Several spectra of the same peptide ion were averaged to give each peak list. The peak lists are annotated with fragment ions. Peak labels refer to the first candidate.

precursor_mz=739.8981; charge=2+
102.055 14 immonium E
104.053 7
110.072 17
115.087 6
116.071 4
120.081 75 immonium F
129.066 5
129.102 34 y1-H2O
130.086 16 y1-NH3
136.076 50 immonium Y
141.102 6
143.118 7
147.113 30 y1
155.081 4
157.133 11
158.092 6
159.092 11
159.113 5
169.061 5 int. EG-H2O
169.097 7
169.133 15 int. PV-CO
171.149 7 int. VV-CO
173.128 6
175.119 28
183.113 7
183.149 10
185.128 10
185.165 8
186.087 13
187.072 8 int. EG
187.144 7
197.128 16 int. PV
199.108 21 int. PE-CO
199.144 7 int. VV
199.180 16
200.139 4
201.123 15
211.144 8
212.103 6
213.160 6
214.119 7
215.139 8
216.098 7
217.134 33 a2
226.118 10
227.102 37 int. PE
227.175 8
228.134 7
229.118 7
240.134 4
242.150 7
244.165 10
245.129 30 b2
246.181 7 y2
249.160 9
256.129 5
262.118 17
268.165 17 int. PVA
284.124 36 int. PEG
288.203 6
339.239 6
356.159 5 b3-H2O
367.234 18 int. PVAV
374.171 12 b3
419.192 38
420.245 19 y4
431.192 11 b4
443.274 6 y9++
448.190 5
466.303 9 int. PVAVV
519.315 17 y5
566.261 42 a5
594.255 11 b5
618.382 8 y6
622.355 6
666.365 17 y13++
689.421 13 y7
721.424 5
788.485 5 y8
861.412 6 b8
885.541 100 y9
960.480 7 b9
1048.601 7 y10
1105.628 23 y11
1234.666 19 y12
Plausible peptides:
- FPEGYPVAVVSSVK, firm
Elemental formula: C70H107N15O20
Monoisotopic mass: 1477.7817 Da
Intensity explained: 66%

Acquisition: Organism(s): Escherichia coli. Note that fragmentation was by HCD.